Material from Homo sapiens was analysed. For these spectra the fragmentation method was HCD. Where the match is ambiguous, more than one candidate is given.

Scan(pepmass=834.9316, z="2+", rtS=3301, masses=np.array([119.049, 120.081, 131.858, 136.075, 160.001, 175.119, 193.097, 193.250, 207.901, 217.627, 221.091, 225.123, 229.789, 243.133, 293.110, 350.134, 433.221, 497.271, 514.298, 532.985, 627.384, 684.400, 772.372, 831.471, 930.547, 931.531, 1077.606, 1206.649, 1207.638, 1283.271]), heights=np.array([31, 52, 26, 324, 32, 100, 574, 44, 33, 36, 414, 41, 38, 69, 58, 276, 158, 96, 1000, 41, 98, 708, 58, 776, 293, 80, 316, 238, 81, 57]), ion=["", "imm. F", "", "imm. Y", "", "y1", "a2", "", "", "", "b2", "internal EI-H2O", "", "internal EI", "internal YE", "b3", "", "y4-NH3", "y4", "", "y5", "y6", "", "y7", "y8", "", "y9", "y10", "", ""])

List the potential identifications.
1. GYEIEFVFGLPLER: 99%

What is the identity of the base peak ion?
It is y4 at m/z 514.298: the last 4 residues (PLER), charge 1+.

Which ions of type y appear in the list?
y1, y4, y5, y6, y7, y8, y9 and y10.

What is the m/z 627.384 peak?
The identity of the m/z 627.384 peak is y5: the last 5 residues (LPLER), charge 1+.